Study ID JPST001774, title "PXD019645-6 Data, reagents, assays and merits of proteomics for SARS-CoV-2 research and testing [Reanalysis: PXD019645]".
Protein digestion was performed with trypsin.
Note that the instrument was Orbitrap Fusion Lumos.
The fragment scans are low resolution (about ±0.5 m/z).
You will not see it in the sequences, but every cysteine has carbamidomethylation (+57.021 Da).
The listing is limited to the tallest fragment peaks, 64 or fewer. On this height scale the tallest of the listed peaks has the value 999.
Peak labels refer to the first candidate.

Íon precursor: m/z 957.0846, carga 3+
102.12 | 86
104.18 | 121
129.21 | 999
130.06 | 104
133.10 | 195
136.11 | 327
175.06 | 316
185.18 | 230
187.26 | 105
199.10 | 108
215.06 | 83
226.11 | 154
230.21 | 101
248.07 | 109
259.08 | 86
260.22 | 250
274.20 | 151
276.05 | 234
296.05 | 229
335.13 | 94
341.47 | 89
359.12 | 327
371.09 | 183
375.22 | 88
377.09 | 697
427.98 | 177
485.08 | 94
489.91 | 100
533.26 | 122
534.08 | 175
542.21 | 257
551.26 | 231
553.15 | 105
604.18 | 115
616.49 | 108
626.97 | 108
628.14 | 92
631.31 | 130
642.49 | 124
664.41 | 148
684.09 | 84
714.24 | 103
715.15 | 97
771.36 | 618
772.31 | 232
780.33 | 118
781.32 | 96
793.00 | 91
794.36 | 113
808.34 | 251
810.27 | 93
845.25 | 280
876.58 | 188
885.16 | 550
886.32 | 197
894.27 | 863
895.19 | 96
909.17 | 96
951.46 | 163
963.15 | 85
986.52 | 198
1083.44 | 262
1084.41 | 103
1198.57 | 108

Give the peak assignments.
  175.06 y1 +R
  274.20 y2 +V
  551.26 y4 +YN
  714.24 y5 +Y
  771.36 y6 +G
  986.52 y8 +TN
  1083.44 y9 +P
  542.21 y9 2+
  1198.57 y10 +D
  276.05 b2 +CD
  377.09 b3 +T
  642.49 b10 2+
  894.27 b14 2+
  533.26 y4-H2O
  359.12 b3-H2O
  133.10 a1
  248.07 a2
  794.36 y13 2+ or y19 3+
  136.11 Y immonium
  1084.41 y9 13C

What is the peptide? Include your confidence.
CDTIDTREEYEMKDPTNGYYNVR, probability 99%

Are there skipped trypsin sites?
2, on the C-terminal side of R7 and K13.